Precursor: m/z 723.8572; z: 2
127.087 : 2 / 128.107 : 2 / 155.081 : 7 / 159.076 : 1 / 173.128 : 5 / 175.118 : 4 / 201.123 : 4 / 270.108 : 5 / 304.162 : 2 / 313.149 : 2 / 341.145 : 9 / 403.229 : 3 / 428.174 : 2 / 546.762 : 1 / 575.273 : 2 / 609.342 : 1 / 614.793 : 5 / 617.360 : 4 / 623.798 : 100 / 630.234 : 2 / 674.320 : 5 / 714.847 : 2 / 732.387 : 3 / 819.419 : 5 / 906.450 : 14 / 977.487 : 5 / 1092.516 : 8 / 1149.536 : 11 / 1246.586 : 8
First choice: VTPGN(+0.98)ASSDTIVER
Estimated confidence: confident
PTMs: deamidation on N5; Theoretical neutral mass: 1445.6998 Da; Explained intensity: 97%
Fragment assignments:
| m/z | ion |
|---|---|
| 175.118 | y1 |
| 304.162 | y2 |
| 403.229 | y3 |
| 617.360 | y5 |
| 732.387 | y6 |
| 819.419 | y7 |
| 906.450 | y8 |
| 977.487 | y9 |
| 1092.516 | y10 |
| 546.762 | y10²⁺ |
| 1149.536 | y11 |
| 575.273 | y11²⁺ |
| 1246.586 | y12 |
| 623.798 | y12²⁺ |
| 674.320 | y13²⁺ |
| 201.123 | b2 |
| 614.793 | y12-H2O²⁺ |
| 173.128 | a2 |
| 714.847 | precursor-H2O²⁺ |
| 127.087 | internal-PG-CO |
| 155.081 | internal-PG |
| 159.076 | internal-AS |
| 270.108 | internal-PGN(+0.98) |
| 341.145 | internal-PGN(+0.98)A |
| 428.174 | internal-PGN(+0.98)AS |

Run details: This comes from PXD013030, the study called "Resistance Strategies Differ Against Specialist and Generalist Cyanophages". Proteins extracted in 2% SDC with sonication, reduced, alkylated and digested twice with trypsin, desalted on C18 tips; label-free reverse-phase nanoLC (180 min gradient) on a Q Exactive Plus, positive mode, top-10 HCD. Recorded for this sample: organism: Synechococcus; treatment: cyanophage infection. Proteins were digested with trypsin. The experiment used HCD for fragmentation.